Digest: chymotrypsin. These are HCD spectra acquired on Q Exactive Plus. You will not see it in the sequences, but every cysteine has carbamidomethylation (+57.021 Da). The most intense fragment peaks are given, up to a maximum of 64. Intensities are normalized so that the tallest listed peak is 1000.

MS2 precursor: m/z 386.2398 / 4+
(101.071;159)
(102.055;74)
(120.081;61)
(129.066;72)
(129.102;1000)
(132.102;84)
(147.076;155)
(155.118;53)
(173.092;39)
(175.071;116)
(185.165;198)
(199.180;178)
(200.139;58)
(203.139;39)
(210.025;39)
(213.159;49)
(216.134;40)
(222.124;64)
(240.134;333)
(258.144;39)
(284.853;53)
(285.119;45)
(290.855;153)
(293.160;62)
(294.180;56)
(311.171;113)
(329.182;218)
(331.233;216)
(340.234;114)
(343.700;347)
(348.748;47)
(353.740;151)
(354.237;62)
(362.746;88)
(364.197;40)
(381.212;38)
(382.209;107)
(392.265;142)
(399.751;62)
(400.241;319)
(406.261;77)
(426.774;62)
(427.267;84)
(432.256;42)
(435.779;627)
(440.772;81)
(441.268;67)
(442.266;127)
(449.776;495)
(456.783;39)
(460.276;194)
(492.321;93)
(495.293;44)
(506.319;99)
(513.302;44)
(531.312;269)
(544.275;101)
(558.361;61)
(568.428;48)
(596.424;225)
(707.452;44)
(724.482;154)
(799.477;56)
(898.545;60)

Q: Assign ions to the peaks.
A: 132.102 (y1); 203.139 (y2); 331.233 (y3); 460.276 (y4); 531.312 (y5); 175.071 (b2); 343.700 (b6^2+); 799.477 (b7); 400.241 (b7^2+); 898.545 (b8); 449.776 (b8^2+); 506.319 (b9^2+); 442.266 (y4-18); 513.302 (y5-18); 285.119 (b3-18); 440.772 (b8-18^2+); 441.268 (b8-17^2+); 147.076 (a2); 311.171 (int. AEK-18); 329.182 (int. AEK); 101.071 (imm. Q); 102.055 (imm. E)

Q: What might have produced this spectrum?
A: {"SSQKVRLVIAEKAL": "99%"}

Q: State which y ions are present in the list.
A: y1, y2, y3, y4 and y5.

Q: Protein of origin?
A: Ganglioside-induced differentiation-associated protein 1 (GDAP1, Q8TB36), residues 36 to 49.

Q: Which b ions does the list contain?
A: b2, b6, b7, b8 and b9.